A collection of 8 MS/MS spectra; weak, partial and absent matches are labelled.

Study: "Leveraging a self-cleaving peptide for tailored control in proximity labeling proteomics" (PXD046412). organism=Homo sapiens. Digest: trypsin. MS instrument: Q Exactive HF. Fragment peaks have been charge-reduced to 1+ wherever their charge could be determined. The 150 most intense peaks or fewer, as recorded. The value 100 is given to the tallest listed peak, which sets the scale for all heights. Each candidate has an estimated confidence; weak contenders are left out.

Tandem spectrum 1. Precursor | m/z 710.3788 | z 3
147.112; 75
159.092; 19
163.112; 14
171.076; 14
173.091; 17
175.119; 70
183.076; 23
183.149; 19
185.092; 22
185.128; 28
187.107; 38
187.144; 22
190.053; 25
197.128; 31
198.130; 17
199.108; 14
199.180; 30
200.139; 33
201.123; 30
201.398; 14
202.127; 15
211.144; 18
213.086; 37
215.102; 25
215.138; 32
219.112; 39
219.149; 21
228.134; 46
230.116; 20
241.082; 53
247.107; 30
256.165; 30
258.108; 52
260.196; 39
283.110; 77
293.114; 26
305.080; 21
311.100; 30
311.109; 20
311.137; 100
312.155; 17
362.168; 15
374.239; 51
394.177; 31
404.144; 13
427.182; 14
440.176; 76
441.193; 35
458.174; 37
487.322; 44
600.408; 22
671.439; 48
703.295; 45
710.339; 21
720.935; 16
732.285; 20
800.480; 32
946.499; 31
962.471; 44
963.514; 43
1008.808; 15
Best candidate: no reliable match
Neutral mass: 2128.115 Da

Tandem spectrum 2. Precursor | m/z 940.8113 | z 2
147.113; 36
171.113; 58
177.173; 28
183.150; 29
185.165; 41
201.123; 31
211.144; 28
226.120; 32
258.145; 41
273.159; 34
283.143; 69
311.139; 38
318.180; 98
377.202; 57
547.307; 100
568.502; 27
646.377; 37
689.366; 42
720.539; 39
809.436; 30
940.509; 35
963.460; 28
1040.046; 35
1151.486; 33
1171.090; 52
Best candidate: unknown
Neutral mass: 1879.608 Da

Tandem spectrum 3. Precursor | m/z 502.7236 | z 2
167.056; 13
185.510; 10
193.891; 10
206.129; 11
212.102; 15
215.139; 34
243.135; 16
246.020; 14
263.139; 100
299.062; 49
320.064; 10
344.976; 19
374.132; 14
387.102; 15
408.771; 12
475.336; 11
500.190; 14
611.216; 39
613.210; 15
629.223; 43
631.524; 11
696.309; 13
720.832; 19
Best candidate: none found
Neutral mass: 1003.433 Da

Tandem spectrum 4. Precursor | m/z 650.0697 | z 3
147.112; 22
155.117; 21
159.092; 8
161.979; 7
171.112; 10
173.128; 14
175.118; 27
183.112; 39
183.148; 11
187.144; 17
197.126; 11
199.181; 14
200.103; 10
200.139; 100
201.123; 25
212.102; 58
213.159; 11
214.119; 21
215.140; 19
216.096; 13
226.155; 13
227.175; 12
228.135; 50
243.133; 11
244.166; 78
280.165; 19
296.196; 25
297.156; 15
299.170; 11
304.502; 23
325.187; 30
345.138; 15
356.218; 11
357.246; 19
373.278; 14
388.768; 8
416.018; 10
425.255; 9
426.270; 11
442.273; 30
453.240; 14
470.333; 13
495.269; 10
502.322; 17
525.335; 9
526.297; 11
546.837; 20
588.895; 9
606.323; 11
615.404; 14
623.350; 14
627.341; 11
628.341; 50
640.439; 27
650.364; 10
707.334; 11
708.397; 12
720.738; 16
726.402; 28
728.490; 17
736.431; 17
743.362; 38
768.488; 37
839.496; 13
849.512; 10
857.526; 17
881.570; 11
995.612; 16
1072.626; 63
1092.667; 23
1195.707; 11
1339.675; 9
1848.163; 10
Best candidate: not identified
Neutral mass: 1947.187 Da

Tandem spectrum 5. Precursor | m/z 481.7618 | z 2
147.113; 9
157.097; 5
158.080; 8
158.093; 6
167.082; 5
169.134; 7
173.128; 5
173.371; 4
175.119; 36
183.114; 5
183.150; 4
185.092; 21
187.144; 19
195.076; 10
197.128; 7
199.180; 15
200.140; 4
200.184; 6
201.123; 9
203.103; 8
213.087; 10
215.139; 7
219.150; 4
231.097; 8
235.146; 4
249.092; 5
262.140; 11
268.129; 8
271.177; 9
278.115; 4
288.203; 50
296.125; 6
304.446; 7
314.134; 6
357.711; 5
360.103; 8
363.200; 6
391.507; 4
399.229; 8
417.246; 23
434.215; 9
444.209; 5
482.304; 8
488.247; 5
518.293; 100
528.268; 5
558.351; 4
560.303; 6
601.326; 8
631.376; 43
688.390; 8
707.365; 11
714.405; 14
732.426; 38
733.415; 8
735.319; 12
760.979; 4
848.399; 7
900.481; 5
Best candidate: no confident match
Neutral mass: 961.509 Da

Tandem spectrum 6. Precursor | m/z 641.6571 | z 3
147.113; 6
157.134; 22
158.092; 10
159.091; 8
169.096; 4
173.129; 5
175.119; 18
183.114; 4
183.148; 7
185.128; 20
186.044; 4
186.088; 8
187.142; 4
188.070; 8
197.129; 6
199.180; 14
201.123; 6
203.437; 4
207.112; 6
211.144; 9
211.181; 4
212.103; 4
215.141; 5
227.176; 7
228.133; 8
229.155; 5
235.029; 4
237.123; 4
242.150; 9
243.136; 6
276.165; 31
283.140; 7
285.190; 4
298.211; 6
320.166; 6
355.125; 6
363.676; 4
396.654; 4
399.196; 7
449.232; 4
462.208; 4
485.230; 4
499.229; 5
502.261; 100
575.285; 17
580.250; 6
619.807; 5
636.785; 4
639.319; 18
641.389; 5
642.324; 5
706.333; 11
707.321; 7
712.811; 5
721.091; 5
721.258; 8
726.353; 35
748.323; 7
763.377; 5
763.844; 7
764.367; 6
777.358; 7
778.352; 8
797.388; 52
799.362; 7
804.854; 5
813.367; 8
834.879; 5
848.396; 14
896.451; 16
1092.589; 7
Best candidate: unassigned
Neutral mass: 1921.949 Da

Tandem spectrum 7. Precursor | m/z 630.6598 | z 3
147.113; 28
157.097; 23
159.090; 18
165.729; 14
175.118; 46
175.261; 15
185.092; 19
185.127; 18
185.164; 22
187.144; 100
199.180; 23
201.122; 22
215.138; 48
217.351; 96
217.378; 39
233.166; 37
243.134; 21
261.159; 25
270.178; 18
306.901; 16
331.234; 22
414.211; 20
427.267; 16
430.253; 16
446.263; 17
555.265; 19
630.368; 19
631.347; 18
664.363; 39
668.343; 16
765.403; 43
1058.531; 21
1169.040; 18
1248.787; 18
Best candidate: GVIFGQTSSTFTFADLAK
Posterior probability: 90%
Modified residues: none; Calculated monoisotopic mass: 1888.9571 Da; Matched intensity: 22%; Cleavages seen: 7 of 17; Source protein: E3 SUMO-protein ligase RanBP2 (RANBP2, P49792); Neutral mass: 1888.958 Da
Fragment ions: 147.113 is y1; 157.097 is b2; 201.122 is y2-NH3; 270.178 is b3; 331.234 is y3; 446.263 is y4; 664.363 is y6; 765.403 is y7

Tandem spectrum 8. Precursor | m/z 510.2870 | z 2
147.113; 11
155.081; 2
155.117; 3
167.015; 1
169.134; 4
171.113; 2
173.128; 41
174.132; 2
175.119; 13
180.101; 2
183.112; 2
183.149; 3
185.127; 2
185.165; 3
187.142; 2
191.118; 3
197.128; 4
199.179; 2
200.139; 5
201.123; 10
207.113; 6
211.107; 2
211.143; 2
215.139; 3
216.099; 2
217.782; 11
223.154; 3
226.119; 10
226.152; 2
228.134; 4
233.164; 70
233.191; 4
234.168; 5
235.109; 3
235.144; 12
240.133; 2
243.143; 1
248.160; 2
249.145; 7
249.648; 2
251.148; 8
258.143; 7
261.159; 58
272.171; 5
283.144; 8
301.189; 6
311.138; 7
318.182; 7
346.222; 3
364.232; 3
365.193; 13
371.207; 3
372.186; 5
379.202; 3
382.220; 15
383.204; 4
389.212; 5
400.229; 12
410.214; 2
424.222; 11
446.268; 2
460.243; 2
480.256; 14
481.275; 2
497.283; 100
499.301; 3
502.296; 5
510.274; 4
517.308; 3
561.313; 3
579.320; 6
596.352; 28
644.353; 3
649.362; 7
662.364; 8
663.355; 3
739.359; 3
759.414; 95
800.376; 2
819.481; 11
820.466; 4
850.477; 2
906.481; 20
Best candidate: unassigned
Neutral mass: 1018.559 Da